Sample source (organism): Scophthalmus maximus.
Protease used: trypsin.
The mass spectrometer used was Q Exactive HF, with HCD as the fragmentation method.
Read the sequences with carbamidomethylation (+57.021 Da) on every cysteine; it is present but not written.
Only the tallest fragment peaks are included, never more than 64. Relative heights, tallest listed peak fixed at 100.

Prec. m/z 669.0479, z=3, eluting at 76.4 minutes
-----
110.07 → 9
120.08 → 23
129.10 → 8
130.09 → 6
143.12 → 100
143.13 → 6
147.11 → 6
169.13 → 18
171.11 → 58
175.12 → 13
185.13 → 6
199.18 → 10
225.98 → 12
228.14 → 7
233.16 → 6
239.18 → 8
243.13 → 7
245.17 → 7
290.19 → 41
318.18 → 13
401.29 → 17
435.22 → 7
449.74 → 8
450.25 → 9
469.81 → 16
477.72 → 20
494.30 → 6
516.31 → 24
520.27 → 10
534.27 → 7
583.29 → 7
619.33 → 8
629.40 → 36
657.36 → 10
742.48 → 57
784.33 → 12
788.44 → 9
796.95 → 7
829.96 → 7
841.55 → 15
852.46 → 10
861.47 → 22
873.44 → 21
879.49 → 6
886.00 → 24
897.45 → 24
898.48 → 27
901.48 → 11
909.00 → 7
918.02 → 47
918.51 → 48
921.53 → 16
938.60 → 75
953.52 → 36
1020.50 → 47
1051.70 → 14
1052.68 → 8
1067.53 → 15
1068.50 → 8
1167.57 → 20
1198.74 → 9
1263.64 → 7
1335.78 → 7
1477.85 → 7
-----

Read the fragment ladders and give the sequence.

The uncharged mass of the precursor at m/z 669.0479 (3+) is 2004.122 Da.

y fragments, read from the C-terminus, starting with one water and one proton (19.018):
y1 175.12: +156.10 = R
y3 401.29: +226.17 = a gap consistent with L/I + L/I
y4 516.31: +115.02 = D
y5 629.40: +113.09 = L/I
y6 742.48: +113.08 = L/I
y7 841.55: +99.07 = V
y8 938.60: +97.05 = P
y9 1051.70: +113.10 = L/I
y10 1198.74: +147.04 = M(+15.99)
y11 1335.78: +137.04 = H
Difference between MH+ and the last y ion: 669.35 = a stretch of undetermined residues

In the b series, reading runs from the N-terminus and begins at a proton (1.007):
b2 171.11: +170.10 = a gap (could be A + V, or G + L/I, in either order)
b? 1067.53: +896.42 = a stretch of undetermined residues
b? 1263.64: +196.11 = a gap (could be P + V, in either order)

Across the two ladders, b 171.11 to the complement of y 1335.78: 499.25 = a stretch of undetermined residues

These singly charged ions give only part of the sequence: [170.10 Da][499.25 Da]HM(+15.99)LPVLLD[226.17 Da]R. Any L could be I.

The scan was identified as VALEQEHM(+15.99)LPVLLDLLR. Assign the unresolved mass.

The gap of 170.10 is VA, calculated 170.106.
The gap of 499.25 is LEQE, calculated 499.228.
The gap of 226.17 is LL, calculated 226.168.
Total: 2004.108 Da calculated, 2004.122 Da from the precursor.

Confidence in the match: highly likely, 90%
Interpreted peaks: 175.12 y1 +R; 401.29 y3 +LL; 516.31 y4 +D; 629.40 y5 +L; 742.48 y6 +L; 841.55 y7 +V; 938.60 y8 +P; 469.81 y8^2; 1051.70 y9 +L; 1198.74 y10 +M(+15.99); 1335.78 y11 +H; 796.95 y13^2 +QE; 861.47 y14^2 +E; 918.02 y15^2 +L; 953.52 y16^2 +A; 171.11 b2 +VA; 477.72 b8^2; 1067.53 b9 +L; 534.27 b9^2; 1263.64 b11 +PV; 788.44 y13-17^2; 852.46 y14-18^2; 909.00 y15-18^2; 921.53 y16-64^2; 143.12 a2; 185.13 internal AL; 243.13 internal LE; 110.07 imm(H)